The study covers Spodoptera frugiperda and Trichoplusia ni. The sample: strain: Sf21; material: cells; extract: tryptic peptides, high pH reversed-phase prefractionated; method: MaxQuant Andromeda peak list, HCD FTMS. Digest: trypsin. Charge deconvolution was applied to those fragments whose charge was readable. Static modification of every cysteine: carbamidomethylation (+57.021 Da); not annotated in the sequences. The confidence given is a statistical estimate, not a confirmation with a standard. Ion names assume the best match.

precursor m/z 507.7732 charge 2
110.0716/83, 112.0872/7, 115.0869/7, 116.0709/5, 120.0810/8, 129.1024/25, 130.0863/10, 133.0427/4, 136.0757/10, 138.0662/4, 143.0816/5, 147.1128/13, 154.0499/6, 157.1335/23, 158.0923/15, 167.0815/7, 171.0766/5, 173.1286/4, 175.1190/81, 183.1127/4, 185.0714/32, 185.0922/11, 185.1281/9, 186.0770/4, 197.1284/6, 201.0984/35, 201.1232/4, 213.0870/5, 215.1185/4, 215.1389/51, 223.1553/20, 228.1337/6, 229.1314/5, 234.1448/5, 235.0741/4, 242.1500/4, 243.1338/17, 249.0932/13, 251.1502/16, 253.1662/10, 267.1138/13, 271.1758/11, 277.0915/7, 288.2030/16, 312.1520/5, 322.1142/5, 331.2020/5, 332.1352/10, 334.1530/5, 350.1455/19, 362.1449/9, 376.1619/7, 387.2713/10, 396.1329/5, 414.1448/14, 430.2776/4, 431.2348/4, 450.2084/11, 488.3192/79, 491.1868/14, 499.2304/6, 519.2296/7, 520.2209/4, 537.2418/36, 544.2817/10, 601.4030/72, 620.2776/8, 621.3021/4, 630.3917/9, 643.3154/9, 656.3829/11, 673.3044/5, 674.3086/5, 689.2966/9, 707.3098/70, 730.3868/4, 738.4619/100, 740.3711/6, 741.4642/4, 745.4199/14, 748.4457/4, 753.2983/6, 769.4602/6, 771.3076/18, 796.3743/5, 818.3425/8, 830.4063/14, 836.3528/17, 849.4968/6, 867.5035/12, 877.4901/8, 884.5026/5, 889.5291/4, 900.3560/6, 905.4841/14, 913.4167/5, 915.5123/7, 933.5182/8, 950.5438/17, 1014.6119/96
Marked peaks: 175.1190 [y1 +R], 288.2030 [y2 +I], 387.2713 [y3 +V], 488.3192 [y4 +T], 601.4030 [y5 +I], 738.4619 [y6 +H], 867.5035 [y7 +E], 414.1448 [b3 +M(ox)EH], 158.0923 [y1-NH3], 271.1758 [y2-NH3], 849.4968 [y7-H2O], 213.0870 [b2-CH4SO], 350.1455 [b3-CH4SO], 396.1329 [b3-H2O], 249.0932 [a2], 110.0716 [imm H], 112.0872 [imm R-NH3]
Best candidate: M(ox)EHITVIR
Certainty: near certain, 99%
Other possibilities: none in contention
Modifications: oxidation on M1 | Elemental formula: C43H75N13O13S | Theoretical neutral mass: 1013.5328 Da | Precursor error: -0.9 ppm | Explained intensity: 37% | Cleavages seen: 7 of 7 | Residues the ladder does not order: none